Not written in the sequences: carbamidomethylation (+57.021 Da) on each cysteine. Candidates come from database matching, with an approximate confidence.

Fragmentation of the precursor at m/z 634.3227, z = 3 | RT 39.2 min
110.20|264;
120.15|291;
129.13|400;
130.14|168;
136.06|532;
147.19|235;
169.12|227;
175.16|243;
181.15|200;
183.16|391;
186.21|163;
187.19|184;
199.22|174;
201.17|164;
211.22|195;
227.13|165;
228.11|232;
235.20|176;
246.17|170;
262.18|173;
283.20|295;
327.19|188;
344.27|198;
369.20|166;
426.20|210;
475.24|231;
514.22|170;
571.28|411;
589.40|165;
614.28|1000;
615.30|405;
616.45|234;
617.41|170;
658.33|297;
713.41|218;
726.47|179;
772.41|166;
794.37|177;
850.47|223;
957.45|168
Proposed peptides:
* NM(ox)M(ox)TTILTIHVPSTPGR - 90%
Mods: oxidation on M2 and oxidation on M3 | Molecular formula: C80H137N23O26S2 | Monoisotopic mass: 1899.9547 Da | Explained intensity: 29% | Bonds covered: 6 of 16 | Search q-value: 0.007 | Protein: Deaminated glutathione amidase (ybeM, P58054) | Residues: 75-91 | Taxon: Escherichia coli | Precursor neutral mass: 1899.946 Da | Residues whose order the peaks leave open: N1-M2, M3-I6, L7-I9, P12-G16
Peak identities: 110.20 imm. H, 175.16 y1, 262.18 b2, 426.20 y8++, 589.40 y11++, 614.28 y6, 615.30 y6 M+1, 713.41 y7, 850.47 y8

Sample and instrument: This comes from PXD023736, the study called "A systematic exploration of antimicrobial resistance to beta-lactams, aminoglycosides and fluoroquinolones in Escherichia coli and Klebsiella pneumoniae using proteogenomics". The sample was taken from Escherichia coli. Experimental condition: material: cell pellet; medium: Mueller-Hinton II broth; time: overnight culture. Proteins were digested with trypsin. The instrument in this experiment was Orbitrap Fusion Lumos; ions were fragmented by HCD. Fragment tolerance: 0.5 m/z.